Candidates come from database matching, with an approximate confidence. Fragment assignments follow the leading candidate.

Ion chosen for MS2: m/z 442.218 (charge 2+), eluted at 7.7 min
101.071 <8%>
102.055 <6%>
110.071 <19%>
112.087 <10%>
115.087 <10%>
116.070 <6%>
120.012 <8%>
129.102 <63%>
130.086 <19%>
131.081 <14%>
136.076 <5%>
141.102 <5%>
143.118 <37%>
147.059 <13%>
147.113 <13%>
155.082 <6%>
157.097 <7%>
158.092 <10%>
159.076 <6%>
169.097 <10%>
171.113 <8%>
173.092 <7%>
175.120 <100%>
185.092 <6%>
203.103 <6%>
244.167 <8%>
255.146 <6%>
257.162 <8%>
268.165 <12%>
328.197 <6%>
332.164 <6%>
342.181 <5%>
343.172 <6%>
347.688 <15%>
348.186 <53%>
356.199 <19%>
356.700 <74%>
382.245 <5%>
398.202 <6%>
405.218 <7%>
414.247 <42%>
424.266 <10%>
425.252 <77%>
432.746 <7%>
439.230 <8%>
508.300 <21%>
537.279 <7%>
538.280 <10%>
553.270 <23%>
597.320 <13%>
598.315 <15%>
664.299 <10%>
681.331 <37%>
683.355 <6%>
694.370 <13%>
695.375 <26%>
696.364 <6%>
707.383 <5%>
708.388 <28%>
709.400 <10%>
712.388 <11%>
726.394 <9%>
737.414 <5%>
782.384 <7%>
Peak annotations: 101.07 -> imm Q | 112.09 -> imm R-NH3 | 136.08 -> imm Y | 158.09 -> y1-NH3 | 175.12 -> y1 | 185.09 -> b2-H2O | 203.10 -> b2 | 332.16 -> y5-H2O++ | 439.23 -> y3 | 553.27 -> y4 | 664.30 -> y5-NH3 | 681.33 -> y5 | 782.38 -> y6
Assignment: TTQNYTR
Confidence: 99%
Chemical formula: C36H58N12O14
Explained intensity: 23%
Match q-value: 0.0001
Protein: DUF7088 domain-containing protein (Amuc_0005, B2UL63)
Location: 92-98

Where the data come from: Species of origin: Akkermansia muciniphila ATCC BAA-835. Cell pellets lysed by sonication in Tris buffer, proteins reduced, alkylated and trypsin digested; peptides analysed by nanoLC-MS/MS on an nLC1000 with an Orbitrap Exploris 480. Experimental condition: strain: MucT (ATCC BAA-835); material: cells; medium: basal medium; treatment: vehicle control; time: 21 h. The digest was prepared with trypsin. Spectra were recorded on Orbitrap Exploris 480 using HCD fragmentation.